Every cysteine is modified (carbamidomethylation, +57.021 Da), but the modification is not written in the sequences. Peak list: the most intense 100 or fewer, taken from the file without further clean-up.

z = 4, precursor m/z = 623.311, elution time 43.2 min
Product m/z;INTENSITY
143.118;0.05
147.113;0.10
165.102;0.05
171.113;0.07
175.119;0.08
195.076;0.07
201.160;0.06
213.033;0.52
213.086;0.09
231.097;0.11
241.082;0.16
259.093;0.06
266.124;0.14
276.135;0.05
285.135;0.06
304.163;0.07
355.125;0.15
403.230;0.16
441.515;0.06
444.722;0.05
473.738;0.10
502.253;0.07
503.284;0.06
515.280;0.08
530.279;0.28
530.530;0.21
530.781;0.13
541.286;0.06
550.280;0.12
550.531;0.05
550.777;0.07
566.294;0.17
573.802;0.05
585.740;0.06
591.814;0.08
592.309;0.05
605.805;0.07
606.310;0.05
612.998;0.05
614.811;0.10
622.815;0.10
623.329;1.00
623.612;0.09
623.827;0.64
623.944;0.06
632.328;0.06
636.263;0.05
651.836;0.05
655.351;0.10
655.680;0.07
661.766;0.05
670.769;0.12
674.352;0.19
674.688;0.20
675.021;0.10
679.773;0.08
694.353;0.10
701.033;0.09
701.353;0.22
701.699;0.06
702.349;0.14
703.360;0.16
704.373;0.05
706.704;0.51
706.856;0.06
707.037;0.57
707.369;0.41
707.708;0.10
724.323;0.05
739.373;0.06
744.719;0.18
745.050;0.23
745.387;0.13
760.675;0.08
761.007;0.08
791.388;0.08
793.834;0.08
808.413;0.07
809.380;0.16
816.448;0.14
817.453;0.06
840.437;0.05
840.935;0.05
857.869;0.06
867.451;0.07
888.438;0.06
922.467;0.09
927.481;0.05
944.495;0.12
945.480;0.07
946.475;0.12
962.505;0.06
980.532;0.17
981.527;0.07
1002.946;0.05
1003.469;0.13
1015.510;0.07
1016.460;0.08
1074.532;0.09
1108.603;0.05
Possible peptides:
1) EENPGQRPAVTETHQLAELNEK - 0.99
Modifications: none
Calculated monoisotopic mass: 2489.2146 Da
Cleavages seen: 14 of 21
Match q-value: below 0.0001
Source protein: Serine/arginine repetitive matrix 2 (SRRM2, A0A3Q1M0D6)
Residues: 109-130
Organism: Bos taurus
Neutral mass: 2489.215 Da
Peaks accounted for:
147.113 y1+
503.284 y4+
632.328 y5+
703.360 y6+
816.448 y7+
944.495 y8+
541.286 y9++
591.814 y10++
706.856 y12++
840.437 y15++
655.351 y17+++
674.352 y18+++
706.704 y19+++
530.279 y19++++
744.719 y20+++
259.093 b2+
927.481 y8-NH3+
241.082 b2-H2O+
355.125 b3-H2O+
231.097 a2+
530.530 y19++++ isotope
530.781 y19++++ 2nd isotope
655.680 y17+++ isotope
674.688 y18+++ isotope
675.021 y18+++ 2nd isotope
707.037 y19+++ isotope
707.369 y19+++ 2nd isotope
707.708 y19+++ 3rd isotope
745.050 y20+++ isotope
745.387 y20+++ 2nd isotope
817.453 y7+ isotope
840.935 y15++ isotope

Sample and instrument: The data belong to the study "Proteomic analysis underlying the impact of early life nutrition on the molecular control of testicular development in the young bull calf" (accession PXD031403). The sample material stems from Bos taurus. Proteins were subjected to digestion with trypsin. Fragmentation by HCD; spectra measured on Q Exactive.